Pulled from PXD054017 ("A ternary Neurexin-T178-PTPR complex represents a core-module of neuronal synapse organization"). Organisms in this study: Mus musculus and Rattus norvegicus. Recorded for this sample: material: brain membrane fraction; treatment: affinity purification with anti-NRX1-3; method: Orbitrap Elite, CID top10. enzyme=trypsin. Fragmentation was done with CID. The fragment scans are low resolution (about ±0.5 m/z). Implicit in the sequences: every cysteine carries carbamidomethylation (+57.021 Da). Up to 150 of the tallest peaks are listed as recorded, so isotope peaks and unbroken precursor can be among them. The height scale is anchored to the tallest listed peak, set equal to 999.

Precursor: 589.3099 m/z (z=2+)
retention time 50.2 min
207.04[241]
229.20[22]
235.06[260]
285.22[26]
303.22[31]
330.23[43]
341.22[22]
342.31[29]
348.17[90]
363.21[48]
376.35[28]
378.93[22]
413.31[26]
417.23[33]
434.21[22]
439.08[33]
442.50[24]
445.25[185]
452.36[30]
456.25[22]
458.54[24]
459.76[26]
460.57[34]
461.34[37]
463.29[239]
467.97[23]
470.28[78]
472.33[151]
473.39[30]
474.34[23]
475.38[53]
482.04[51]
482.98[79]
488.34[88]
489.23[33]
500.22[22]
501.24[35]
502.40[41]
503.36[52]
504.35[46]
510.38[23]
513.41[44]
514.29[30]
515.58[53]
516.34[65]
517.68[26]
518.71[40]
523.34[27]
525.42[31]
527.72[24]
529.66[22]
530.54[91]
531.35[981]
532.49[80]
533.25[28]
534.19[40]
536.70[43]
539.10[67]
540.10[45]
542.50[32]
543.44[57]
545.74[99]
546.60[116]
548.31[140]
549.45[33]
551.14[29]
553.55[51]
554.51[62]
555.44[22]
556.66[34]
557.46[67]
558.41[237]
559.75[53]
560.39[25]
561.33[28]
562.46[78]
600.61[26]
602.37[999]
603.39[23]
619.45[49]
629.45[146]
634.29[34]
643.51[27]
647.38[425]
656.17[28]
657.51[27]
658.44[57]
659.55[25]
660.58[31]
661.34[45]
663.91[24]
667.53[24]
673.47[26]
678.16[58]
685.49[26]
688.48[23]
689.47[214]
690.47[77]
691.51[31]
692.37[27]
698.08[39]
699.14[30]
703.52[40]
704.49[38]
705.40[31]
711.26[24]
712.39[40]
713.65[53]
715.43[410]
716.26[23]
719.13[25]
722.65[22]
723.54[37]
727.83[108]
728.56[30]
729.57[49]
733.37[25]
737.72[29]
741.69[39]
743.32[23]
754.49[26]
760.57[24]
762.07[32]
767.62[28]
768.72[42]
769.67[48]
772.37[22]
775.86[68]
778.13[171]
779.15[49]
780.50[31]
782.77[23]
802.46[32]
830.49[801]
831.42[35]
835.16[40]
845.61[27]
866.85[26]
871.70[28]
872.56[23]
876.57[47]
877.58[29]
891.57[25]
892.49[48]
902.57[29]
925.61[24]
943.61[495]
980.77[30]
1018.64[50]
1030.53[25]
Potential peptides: {"SFIDLAPASEK": "99%"}
PTMs: none
Precursor error: +2.2 ppm
Backbone bonds with an ion: 9 of 10
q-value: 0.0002
Precursor neutral mass: 1176.605 Da
Residues whose order the peaks leave open: E10-K11
Assigned peaks: y3 363.21 | y4 434.21 | y5 531.35 | y6 602.37 | y7 715.43 | y8 830.49 | y9 943.61 | y9^2 472.33 | y10^2 545.74 | b2 235.06 | b3 348.17 | b4 463.29 | b6 647.38 | b9 902.57 | b3-H2O 330.23 | b4-H2O 445.25 | b5-H2O 558.41 | b6-H2O 629.45 | a2 207.04 | y5 iso1 532.49 | y6 iso1 603.39 | y7 iso1 716.26 | y8 iso1 831.42